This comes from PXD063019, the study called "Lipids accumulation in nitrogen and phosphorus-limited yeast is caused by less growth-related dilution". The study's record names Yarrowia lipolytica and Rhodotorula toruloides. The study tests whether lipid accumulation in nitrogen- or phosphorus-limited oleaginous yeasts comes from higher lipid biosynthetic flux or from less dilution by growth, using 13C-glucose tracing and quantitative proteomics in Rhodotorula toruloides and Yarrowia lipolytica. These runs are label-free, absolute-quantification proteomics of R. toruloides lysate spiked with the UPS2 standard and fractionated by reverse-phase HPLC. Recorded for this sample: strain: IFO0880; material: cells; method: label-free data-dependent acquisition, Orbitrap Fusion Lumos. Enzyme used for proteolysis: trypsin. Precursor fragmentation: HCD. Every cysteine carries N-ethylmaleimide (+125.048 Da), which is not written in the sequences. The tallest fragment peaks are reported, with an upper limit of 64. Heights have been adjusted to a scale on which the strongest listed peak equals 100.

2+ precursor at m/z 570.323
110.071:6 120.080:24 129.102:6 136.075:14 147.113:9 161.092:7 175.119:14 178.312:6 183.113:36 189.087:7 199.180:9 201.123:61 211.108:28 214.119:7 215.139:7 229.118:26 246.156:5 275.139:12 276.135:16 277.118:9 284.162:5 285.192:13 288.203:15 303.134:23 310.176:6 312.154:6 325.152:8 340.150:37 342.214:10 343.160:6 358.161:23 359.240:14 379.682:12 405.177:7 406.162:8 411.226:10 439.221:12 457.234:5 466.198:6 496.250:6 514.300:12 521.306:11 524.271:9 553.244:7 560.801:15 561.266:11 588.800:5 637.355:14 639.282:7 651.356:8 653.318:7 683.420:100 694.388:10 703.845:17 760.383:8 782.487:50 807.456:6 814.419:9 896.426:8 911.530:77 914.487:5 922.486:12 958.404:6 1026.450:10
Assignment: EVEVNPLALR
Probability correct: 99%
Modifications: none
Chemical formula: C50H86N14O16
Calculated monoisotopic mass: 1138.6346 Da
Explained intensity: 52%
Bonds covered: 7 of 9
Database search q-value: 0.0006
Stretches of unproven order: E1-V2, P6-L7
Annotation: 175.12 y1 | 201.12 a2 | 211.11 b2-H2O | 214.12 int(VN) | 229.12 b2 | 285.19 y5^2+ | 288.20 y2 | 325.15 int(EVN-H2O) | 340.15 b3-H2O | 342.21 y6^2+ | 343.16 int(EVN) | 358.16 b3 | 359.24 y3 | 439.22 b4-H2O | 457.23 b4 | 683.42 y6 | 782.49 y7 | 911.53 y8